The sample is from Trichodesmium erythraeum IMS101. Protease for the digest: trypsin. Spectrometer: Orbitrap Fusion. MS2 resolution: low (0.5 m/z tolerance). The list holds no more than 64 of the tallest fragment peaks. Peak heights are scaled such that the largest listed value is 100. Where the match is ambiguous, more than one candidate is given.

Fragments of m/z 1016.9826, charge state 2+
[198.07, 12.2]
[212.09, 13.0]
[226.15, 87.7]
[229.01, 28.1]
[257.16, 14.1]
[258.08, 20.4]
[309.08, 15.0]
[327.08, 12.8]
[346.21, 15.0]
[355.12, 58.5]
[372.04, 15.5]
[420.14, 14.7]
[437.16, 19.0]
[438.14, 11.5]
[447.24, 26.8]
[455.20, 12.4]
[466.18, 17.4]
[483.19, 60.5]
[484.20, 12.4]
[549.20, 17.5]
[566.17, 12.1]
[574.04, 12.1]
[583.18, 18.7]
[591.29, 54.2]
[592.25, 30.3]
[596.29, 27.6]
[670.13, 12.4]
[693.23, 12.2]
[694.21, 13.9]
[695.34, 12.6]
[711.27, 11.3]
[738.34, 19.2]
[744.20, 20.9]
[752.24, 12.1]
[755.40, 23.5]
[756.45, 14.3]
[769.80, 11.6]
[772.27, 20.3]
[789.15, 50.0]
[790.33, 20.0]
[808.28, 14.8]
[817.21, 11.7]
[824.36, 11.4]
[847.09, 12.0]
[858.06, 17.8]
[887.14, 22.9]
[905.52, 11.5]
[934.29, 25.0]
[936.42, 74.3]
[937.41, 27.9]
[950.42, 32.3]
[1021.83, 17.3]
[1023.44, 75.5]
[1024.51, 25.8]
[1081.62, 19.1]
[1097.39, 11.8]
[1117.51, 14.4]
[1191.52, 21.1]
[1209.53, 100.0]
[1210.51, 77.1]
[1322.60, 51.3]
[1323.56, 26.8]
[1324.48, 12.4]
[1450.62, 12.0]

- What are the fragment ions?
  - 346.21: y3 +AQK
- 447.24: y4 +T
- 591.29: y6 +GS
- 738.34: y7 +F
- 936.42: y9 +PT
- 1023.44: y10 +S
- 1209.53: y12 +GE
- 1322.60: y13 +I
- 1450.62: y14 +Q
- 229.01: b2 +NN
- 583.18: b5 +PQE
- 711.27: b6 +Q
- 824.36: b7 +I
- 1097.39: b10 +GES
- 257.16: y2-H2O
- 258.08: y2-NH3
- 1191.52: y12-H2O
- 212.09: b2-NH3
- 309.08: b3-NH3
- 437.16: b4-NH3
- 566.17: b5-NH3
- 693.23: b6-H2O
- 694.21: b6-NH3
- 937.41: y9 13C
- 1024.51: y10 13C
- 1210.51: y12 13C
- 1323.56: y13 13C

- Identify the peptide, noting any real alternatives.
  NNPQEQIGESPTFGSTAQK
Assignment confidence: 99%

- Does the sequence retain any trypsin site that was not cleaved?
  Zero missed sites.

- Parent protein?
  DSBA oxidoreductase (Tery_2607, Q111M2), residues 78 to 96.

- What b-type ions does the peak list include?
  b2, b5, b6, b7 and b10.